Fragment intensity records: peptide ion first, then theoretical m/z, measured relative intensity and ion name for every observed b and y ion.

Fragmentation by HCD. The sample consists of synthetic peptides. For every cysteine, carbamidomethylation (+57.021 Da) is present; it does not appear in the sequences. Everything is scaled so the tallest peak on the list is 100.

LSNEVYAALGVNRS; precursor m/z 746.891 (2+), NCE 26
(106.050 1) [y(1)]
(201.123 4) [b(2)]
(262.151 2) [y(2)]
(315.166 5) [b(3)]
(376.194 12) [y(3)]
(444.209 28) [b(4)]
(475.262 7) [y(4)]
(475.756 1) [y(9)++]
(532.284 55) [y(5)]
(543.277 20) [b(5)]
(645.368 30) [y(6)]
(646.833 2) [y(12)++]
(694.370 3) [b(13)++]
(706.341 6) [b(6)]
(716.405 37) [y(7)]
(777.378 4) [b(7)]
(787.442 47) [y(8)]
(848.415 9) [b(8)]
(950.505 100) [y(9)]
(1018.520 1) [b(10)]
(1049.574 27) [y(10)]
(1117.589 1) [b(11)]
(1178.616 7) [y(11)]
(1292.659 4) [y(12)]
(1379.691 2) [y(13)]

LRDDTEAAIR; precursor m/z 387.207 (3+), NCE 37
(175.119 100) [y(1)]
(270.192 7) [b(2)]
(288.203 22) [y(2)]
(301.151 2) [b(5)++]
(359.240 39) [y(3)]
(385.219 12) [b(3)]
(430.277 52) [y(4)]
(500.246 47) [b(4)]
(559.320 8) [y(5)]
(601.294 13) [b(5)]
(730.337 11) [b(6)]

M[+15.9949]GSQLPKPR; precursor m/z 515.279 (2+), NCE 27
(175.119 2) [y(1)]
(205.064 19) [b(2)]
(272.172 25) [y(2)]
(292.096 7) [b(3)]
(369.735 2) [y(6)++]
(400.267 4) [y(3)]
(413.251 12) [y(7)++]
(420.155 14) [b(4)]
(441.761 3) [y(8)++]
(497.319 100) [y(4)]
(533.239 28) [b(5)]
(610.404 22) [y(5)]
(630.292 1) [b(6)]
(738.462 17) [y(6)]
(758.387 2) [b(7)]
(825.494 10) [y(7)]
(855.439 1) [b(8)]
(882.516 9) [y(8)]

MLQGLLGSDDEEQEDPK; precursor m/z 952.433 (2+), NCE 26
(147.113 1) [y(1)]
(244.166 32) [y(2)]
(245.132 7) [b(2)]
(359.193 5) [y(3)]
(373.190 12) [b(3)]
(430.212 17) [b(4)]
(488.235 4) [y(4)]
(543.296 24) [b(5)]
(616.294 5) [y(5)]
(656.380 16) [b(6)]
(681.289 3) [y(12)++]
(713.401 5) [b(7)]
(745.336 2) [y(6)]
(800.433 3) [b(8)]
(830.371 19) [y(15)++]
(874.379 6) [y(7)]
(886.913 4) [y(16)++]
(915.460 1) [b(9)]
(989.406 7) [y(8)]
(1104.433 12) [y(9)]
(1159.530 1) [b(11)]
(1191.465 21) [y(10)]
(1248.486 100) [y(11)]
(1361.570 59) [y(12)]
(1474.654 7) [y(13)]
(1531.676 29) [y(14)]
(1545.674 2) [b(14)]
(1659.734 2) [y(15)]
(1660.701 7) [b(15)]

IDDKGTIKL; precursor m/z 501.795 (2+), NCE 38
(132.102 79) [y(1)]
(229.118 19) [b(2)]
(260.197 100) [y(2)]
(436.248 12) [b(8)++]
(445.253 25) [y(8)++]
(531.350 21) [y(5)]
(630.309 50) [b(6)]
(659.445 15) [y(6)]
(871.488 14) [b(8)]
(889.499 43) [y(8)]